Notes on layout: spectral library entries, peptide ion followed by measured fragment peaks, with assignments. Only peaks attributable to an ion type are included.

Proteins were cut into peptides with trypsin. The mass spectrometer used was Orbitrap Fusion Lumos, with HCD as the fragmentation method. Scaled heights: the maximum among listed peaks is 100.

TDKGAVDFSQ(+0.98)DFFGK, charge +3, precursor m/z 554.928
120.081 [100%] [imm. F]
129.103 [22%] [y1-H2O]
130.087 [4%] [y1-NH3]
147.113 [12%] [y1]
186.123 [5%] [y2-H2O]
189.087 [7%] [a2]
199.072 [5%] [b2-H2O]
204.135 [26%] [y2]
217.081 [10%] [b2]
332.112 [5%] [internal-SQ(+0.98)D]
344.169 [4%] [b7++]
351.204 [17%] [y3]
392.148 [4%] [internal-Q(+0.98)DF]
473.237 [12%] [b5]
498.272 [16%] [y4]
572.308 [13%] [b6]
613.301 [26%] [y5]
669.321 [5%] [b7-H2O]
687.333 [45%] [b7]
742.343 [24%] [y6]
811.367 [5%] [y7-H2O]
816.391 [5%] [b8-H2O]
829.375 [44%] [y7]
834.406 [8%] [b8]
976.441 [9%] [y8]
1091.470 [4%] [y9]
Confidence: 0.99

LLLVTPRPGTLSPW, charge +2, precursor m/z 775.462
159.092 [13%] [imm. W]
199.181 [49%] [a2]
205.098 [10%] [y1]
227.176 [80%] [b2]
302.152 [100%] [y2]
314.209 [8%] [internal-LVT]
340.260 [33%] [b3]
389.182 [19%] [y3]
757.394 [8%] [y7]
1010.544 [86%] [y9]
1111.593 [80%] [y10]
1210.662 [56%] [y11]
1230.754 [7%] [b12-H2O]
1248.774 [50%] [b12]
1323.746 [35%] [y12]
Confidence: 0.99

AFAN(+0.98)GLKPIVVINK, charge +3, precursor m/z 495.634
120.081 [92%] [imm. F]
129.103 [48%] [y1-H2O]
130.087 [5%] [y1-NH3]
147.113 [12%] [y1]
183.150 [4%] [internal-PI-CO]
185.166 [3%] [internal-IV-CO]
191.118 [100%] [a2]
211.145 [4%] [internal-PI]
213.160 [2%] [internal-IV]
219.113 [32%] [b2]
228.135 [3%] [internal-IN]
242.187 [4%] [internal-LK]
243.146 [3%] [y2-H2O]
244.094 [3%] [internal-AN(+0.98)G]
244.130 [8%] [y2-NH3]
261.156 [29%] [y2]
286.141 [4%] [internal-N(+0.98)GL]
290.151 [3%] [b3]
310.214 [7%] [internal-PIV]
357.175 [5%] [internal-AN(+0.98)GL]
374.242 [14%] [y3]
391.761 [3%] [y7++]
409.282 [11%] [internal-PIVV]
414.238 [2%] [internal-N(+0.98)GLK]
438.312 [2%] [internal-KPIV]
455.809 [3%] [y8++]
473.311 [9%] [y4]
522.369 [5%] [internal-PIVVI]
540.863 [8%] [y10++]
572.379 [7%] [y5]
589.864 [4%] [y11-NH3++]
598.376 [27%] [y11++]
625.388 [5%] [y12-NH3++]
633.895 [46%] [y12++]
685.467 [2%] [y6]
707.428 [5%] [y13++]
765.494 [3%] [y7-NH3]
782.517 [38%] [y7]
910.610 [6%] [y8]
Confidence: 0.99